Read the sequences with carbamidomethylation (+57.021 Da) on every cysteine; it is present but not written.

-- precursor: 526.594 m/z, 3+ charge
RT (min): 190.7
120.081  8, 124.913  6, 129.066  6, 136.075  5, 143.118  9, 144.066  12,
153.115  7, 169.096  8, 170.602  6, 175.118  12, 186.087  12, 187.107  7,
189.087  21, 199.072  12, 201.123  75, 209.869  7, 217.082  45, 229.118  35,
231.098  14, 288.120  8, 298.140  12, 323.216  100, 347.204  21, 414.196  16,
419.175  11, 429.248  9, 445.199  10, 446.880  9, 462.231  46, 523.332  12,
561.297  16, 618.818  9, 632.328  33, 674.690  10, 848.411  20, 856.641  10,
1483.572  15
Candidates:
#1 DTVATQ[+0.9840]LSEAVDATR | 98%
Calculated mass: 1576.7580 Da | Bond coverage: 6 of 14
Identified fragments:
120.081  8 none, 124.913  6 none, 129.066  6 none, 136.075  5 none, 143.118  9 none, 144.066  12 none,
153.115  7 none, 169.096  8 none, 170.602  6 none, 175.118  12 y1, 186.087  12 none, 187.107  7 none,
189.087  21 a2, 199.072  12 b2-H2O, 201.123  75 none, 209.869  7 none, 217.082  45 b2, 229.118  35 none,
231.098  14 none, 288.120  8 int. SEA, 298.140  12 b3-H2O, 323.216  100 none, 347.204  21 y3, 414.196  16 none,
419.175  11 none, 429.248  9 none, 445.199  10 none, 446.880  9 none, 462.231  46 y4, 523.332  12 none,
561.297  16 y5, 618.818  9 none, 632.328  33 none, 674.690  10 none, 848.411  20 y8, 856.641  10 none,
1483.572  15 none

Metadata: The sample was obtained from Homo sapiens. Conditions of this sample: material: ectopic endometriotic stromal cells; method: SILAC spike-in standard, Q Exactive LC-MS/MS. enzyme=trypsin. Fragmented using HCD.